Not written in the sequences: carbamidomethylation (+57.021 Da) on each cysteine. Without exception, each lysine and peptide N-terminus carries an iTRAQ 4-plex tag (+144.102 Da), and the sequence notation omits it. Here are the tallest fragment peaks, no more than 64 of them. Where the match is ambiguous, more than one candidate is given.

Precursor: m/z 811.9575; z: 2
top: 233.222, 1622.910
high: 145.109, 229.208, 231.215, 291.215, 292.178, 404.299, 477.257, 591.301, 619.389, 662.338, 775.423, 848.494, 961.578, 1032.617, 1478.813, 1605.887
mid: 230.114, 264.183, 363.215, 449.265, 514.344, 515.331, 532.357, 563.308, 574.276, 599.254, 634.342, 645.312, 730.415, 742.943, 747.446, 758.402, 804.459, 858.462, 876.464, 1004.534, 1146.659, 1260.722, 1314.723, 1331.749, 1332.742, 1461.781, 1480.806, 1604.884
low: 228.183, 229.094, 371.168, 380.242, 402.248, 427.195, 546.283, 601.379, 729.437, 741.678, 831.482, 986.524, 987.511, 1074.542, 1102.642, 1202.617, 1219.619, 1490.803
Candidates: {"FANNALTQSQIK": "99%"}
Mods: only the fixed ones | Mass error: -1.7 ppm | Explained intensity: 68% | Bond coverage: 11 of 11 | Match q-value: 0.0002
Ion assignments: 291.22 y1 +K; 404.30 y2 +I; 532.36 y3 +Q; 619.39 y4 +S; 747.45 y5 +Q; 848.49 y6 +T; 961.58 y7 +L; 1032.62 y8 +A; 1146.66 y9 +N; 1331.75 y11 +AN; 292.18 b1 +F; 363.22 b2 +A; 477.26 b3 +N; 591.30 b4 +N; 662.34 b5 +A; 775.42 b6 +L; 876.46 b7 +T; 1004.53 b8 +Q; 1219.62 b10 +SQ; 514.34 y3-H2O; 515.33 y3-NH3; 601.38 y4-H2O; 729.44 y5-H2O; 730.42 y5-NH3; 1314.72 y11-NH3; 574.28 b4-NH3; 645.31 b5-NH3; 858.46 b7-H2O; 986.52 b8-H2O; 1074.54 b9-NH3; 264.18 a1; 449.27 a3; 563.31 a4; 634.34 a5; 1622.91 p; 229.09 int NN; 230.11 int TQ; 371.17 int ANNA; 145.11 intact tag; 1332.74 y11 isotope

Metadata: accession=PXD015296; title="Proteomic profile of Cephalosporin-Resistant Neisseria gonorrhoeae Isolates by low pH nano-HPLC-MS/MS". The sample analysed here came from Neisseria gonorrhoeae. Protein cleavage by trypsin. MS instrument: Q Exactive.